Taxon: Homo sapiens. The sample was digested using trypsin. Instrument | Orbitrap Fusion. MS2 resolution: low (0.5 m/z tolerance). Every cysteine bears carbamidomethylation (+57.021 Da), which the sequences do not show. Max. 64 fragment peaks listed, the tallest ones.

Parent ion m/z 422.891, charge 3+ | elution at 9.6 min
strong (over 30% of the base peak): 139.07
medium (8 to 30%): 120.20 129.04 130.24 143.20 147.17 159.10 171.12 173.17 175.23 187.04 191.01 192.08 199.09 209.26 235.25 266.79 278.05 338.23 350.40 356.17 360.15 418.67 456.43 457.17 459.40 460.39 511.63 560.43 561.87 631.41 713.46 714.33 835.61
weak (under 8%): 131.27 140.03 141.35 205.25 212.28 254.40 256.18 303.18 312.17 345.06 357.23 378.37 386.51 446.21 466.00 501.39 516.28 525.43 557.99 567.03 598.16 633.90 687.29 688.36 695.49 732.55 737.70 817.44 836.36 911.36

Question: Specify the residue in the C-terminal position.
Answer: The residue is lysine (K).

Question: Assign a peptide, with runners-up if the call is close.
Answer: FAHPTPRPSEK
Confidence in the match: very strong, 98%
Competing matches: none found

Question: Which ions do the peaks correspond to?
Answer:
* 120.20 = imm(F)
* 139.07 = y2++
* 147.17 = y1+
* 278.05 = b5++
* 338.23 = b3-H2O+
* 350.40 = y9+++
* 356.17 = b3+
* 456.43 = y8++
* 560.43 = y10++
* 713.46 = y6+
* 714.33 = y6+ iso1

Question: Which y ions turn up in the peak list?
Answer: y1, y2, y6, y8, y9 and y10.

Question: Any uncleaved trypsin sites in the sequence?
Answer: No missed sites.

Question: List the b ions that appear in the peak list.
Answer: b3 and b5.